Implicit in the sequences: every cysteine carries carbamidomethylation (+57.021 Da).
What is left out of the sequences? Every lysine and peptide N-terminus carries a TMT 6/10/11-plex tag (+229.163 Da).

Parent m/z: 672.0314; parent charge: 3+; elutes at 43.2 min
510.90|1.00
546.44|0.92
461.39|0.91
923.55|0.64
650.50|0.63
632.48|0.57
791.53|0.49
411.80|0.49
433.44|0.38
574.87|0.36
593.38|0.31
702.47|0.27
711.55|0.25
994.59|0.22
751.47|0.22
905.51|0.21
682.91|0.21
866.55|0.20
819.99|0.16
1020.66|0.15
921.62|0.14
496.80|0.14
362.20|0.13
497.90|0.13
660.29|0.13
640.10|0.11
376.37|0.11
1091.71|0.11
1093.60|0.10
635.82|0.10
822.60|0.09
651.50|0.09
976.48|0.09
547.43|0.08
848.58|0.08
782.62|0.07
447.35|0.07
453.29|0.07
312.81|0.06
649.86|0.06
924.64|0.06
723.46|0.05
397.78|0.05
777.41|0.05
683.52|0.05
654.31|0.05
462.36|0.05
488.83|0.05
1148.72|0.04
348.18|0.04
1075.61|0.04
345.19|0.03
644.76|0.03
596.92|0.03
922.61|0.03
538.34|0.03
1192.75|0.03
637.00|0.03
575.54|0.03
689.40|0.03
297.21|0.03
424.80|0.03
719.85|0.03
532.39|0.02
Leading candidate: EHQVVVVAGDTGCGK
P(correct): 99%
Calculated mass: 2013.0719 Da
Precursor error: +0.2 ppm
Bond coverage: 12 of 14
Precursor neutral mass: 2013.072 Da
Peak labels:
* 312.81 = b3^2+
* 362.20 = b4^2+
* 376.37 = y1
* 411.80 = b5^2+
* 433.44 = y2
* 453.29 = y7-H2O^2+
* 461.39 = b6^2+
* 488.83 = y8-H2O^2+
* 510.90 = b7^2+
* 546.44 = b8^2+
* 574.87 = b9^2+
* 593.38 = y3
* 596.92 = y10^2+
* 632.48 = b10^2+ or y4-H2O
* 650.50 = y4
* 651.50 = y4 isotope
* 682.91 = b11^2+
* 702.47 = b12-H2O^2+
* 711.55 = b12^2+
* 723.46 = b4
* 751.47 = y5
* 782.62 = b13-H2O^2+
* 791.53 = b13^2+
* 822.60 = b5
* 848.58 = y6-H2O
* 866.55 = y6
* 905.51 = y7-H2O
* 921.62 = b6
* 922.61 = b6 isotope
* 923.55 = y7
* 924.64 = y7 isotope
* 994.59 = y8
* 1020.66 = b7
* 1075.61 = y9-H2O
* 1091.71 = b8
* 1093.60 = y9
* 1148.72 = b9
* 1192.75 = y10

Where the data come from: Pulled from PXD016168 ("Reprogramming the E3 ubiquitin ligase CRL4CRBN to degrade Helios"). The sample analysed here came from Homo sapiens. Sample conditions: run type: fraction series; strain: Jurkat; material: cells; health: T-cell acute lymphoblastic leukemia cell line; time: 4 hours; tmt channels: vehicle (DMSO) x3, ALV1 1 µM, ALV2 1 µM; fraction: 19. The peptides come from proteins digested with trypsin. The instrument in this experiment was Orbitrap Fusion Lumos; ions were fragmented by CID. Fragments were measured at unit resolution, so match them within 0.5 m/z.